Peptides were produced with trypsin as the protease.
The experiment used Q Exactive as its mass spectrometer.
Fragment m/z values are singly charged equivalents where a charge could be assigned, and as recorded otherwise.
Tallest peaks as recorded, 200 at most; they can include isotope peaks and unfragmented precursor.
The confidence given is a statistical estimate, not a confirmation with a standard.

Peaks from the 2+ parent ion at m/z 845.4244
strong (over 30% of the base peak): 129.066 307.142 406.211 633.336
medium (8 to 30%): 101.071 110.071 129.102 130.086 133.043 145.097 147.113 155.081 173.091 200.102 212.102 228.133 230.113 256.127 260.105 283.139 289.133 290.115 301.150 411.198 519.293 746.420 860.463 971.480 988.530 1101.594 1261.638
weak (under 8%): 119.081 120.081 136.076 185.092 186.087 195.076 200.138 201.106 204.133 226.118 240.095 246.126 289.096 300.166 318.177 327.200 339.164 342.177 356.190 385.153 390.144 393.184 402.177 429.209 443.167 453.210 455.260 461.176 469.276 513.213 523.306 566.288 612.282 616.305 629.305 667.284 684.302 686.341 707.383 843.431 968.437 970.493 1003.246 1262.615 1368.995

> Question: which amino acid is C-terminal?
Lysine, written K.

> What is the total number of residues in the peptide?
It has 15 residues.

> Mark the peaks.
101.071 a2
129.066 b2
129.102 y1-H2O
130.086 y1-NH3
133.043 imm C(cam)
145.097 internal-AT-CO
147.113 y1
155.081 internal-AT-H2O
173.091 internal-AT
200.102 b3
200.138 internal-NI-CO
201.106 b3+i
212.102 internal-TQ-H2O
228.133 internal-NI
230.113 internal-TQ
260.105 internal-VC(+57.02)
283.139 b4-H2O
289.096 internal-QC(+57.02)
289.133 y2-H2O
290.115 y2-NH3
301.150 b4
307.142 y2
327.200 internal-NLV
342.177 internal-NIN
356.190 internal-LQN
390.144 internal-TQC(+57.02)
402.177 internal-QC(+57.02)L
406.211 y3
411.198 b5-H2O
429.209 b5
455.260 internal-NINL
461.176 internal-ATQC(+57.02)
469.276 internal-LQNI
519.293 y4
616.305 y5-NH3
633.336 y5
684.302 b7-H2O
746.420 y6
843.431 y7-NH3
860.463 y7
988.530 y8
1101.594 y9
1261.638 y10

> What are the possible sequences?
1. GAATQC(+57.02)LQNINLVC(+57.02)K, 99%

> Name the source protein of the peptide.
Protein ARG5,6, mitochondrial (DASC09_046410, A0AAV5QRF4, Saccharomycopsis crataegensis), residues 849 to 863.